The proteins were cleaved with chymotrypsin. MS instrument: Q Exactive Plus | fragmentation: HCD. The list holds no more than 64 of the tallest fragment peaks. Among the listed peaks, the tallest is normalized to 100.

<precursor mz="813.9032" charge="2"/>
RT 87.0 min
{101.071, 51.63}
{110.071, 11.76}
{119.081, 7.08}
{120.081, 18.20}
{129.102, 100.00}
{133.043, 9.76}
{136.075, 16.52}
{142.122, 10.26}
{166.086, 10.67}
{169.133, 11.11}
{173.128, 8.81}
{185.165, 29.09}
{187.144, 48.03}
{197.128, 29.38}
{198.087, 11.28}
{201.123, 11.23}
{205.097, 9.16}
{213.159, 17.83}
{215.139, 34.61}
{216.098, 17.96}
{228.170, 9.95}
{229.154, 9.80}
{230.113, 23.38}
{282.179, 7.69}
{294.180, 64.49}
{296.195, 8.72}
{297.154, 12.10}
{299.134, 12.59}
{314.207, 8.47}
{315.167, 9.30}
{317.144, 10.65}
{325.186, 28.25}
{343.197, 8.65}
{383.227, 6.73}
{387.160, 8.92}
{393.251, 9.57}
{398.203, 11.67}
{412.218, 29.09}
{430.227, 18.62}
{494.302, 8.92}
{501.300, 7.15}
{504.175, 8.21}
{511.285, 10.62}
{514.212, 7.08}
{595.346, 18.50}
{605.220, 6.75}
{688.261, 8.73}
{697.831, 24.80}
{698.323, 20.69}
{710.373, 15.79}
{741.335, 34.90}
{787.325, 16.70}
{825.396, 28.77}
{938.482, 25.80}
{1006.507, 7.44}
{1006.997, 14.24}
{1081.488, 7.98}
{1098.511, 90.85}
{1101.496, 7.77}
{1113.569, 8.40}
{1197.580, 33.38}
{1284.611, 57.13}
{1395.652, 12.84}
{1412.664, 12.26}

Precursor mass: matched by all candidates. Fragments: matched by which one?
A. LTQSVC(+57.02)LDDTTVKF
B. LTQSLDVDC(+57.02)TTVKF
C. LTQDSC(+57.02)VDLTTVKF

Option A. Number of matched b and y ions: 15 for A, 11 for B and 9 for C.

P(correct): 99%
Marked peaks: 101.071 -> Imm-Q, 120.081 -> Imm-F, 133.043 -> Imm-C(cam), 166.086 -> y1, 173.128 -> internal TV-28, 187.144 -> a2, 197.128 -> b2-18, 198.087 -> internal QS-18, 201.123 -> internal TV, 215.139 -> b2, 216.098 -> internal QS, 228.170 -> internal VK, 230.113 -> internal TQ, 294.180 -> y2, 297.154 -> internal QSV-18, 299.134 -> internal TQS-18, 315.167 -> internal QSV, 317.144 -> internal TQS, 325.186 -> b3-18, 343.197 -> b3, 393.251 -> y3, 412.218 -> b4-18, 430.227 -> b4, 494.302 -> y4, 504.175 -> internal C(+57.02)LDD, 511.285 -> b5-18, 595.346 -> y5, 697.831 -> y12-18^2, 698.323 -> y12-17^2, 710.373 -> y6, 825.396 -> y7, 938.482 -> y8, 1081.488 -> y9-17, 1098.511 -> y9, 1197.580 -> y10, 1284.611 -> y11, 1395.652 -> y12-17, 1412.664 -> y12